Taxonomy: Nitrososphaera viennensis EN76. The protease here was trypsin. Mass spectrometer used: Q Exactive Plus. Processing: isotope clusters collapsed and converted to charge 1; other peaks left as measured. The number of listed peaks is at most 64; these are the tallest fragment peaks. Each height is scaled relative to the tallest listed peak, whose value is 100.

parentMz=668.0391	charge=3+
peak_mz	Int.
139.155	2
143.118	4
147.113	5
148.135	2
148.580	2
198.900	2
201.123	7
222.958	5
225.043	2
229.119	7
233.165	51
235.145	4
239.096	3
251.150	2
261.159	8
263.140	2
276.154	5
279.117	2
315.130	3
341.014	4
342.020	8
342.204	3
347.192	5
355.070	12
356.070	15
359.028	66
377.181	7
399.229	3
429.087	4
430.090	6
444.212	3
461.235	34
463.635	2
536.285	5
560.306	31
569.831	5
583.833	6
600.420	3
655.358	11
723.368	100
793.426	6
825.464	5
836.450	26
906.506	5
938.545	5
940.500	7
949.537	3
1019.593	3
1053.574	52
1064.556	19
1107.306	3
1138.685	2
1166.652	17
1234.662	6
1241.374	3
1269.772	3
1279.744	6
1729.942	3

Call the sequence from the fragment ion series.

The precursor ion (m/z 668.0391, charge 3+) has a neutral mass of 2001.095 Da.

y ladder, read from the C-terminal end, beginning with water plus a proton (19.018):
y1 147.113: +128.095 = K
y2 276.154: +129.041 = E
y3 347.192: +71.038 = A
y4 461.235: +114.043 = N
y5 560.306: +99.071 = V
y6 723.368: +163.062 = Y
y7 836.450: +113.082 = L/I
y8 949.537: +113.087 = L/I
y9 1064.556: +115.019 = D
y11 1234.662: +170.106 = a gap, perhaps A + V, or G + L/I
Whole peptide (MH+) minus the last y ion: 767.44 = an open gap

The b ladder begins at 1.007 (a proton) and is read from the N-terminus:
b2 261.159: +260.152 = a gap, perhaps F + L/I
b? 655.358: +394.199 = an open gap
b? 825.464: +170.106 = a gap, perhaps A + V, or G + L/I
b? 938.545: +113.081 = L/I
b? 1053.574: +115.029 = D
b? 1166.652: +113.078 = L/I
b? 1279.744: +113.092 = L/I

Across the two ladders, b 655.358 to the complement of y 1234.662: 113.09 = L/I
Across the two ladders, b 825.464 to the complement of y 1234.662: 57.02 = G

So far the sequence reads (260.152 Da)(394.199 Da)LGLDLLYVNAEK, with masses in place of the unread parts. Leu and Ile weigh the same, so both are written L.

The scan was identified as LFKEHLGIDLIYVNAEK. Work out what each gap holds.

260.152 Da is LF, whose residues add up to 260.152.
394.199 Da is KEH, whose residues add up to 394.196.
Calculated mass 2001.094 Da; observed 2001.095 Da.

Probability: 99%
Matched peaks:
723.368: y6
1053.574: b9
233.165: a2
461.235: y4
560.306: y5
836.450: y7
1064.556: y9
1166.652: b10
655.358: b5
261.159: b2
377.181: int(YVN)
201.123: int(ID-CO)
229.119: int(ID)
1279.744: b11
1234.662: y11
583.833: b10(2+)
147.113: y1
347.192: y3
825.464: b7
938.545: b8
276.154: y2
235.145: int(YV-CO)
342.204: int(IDL)
315.130: int(NAE)
444.212: y4-NH3
949.537: y8
263.140: int(YV)
251.150: int(HL)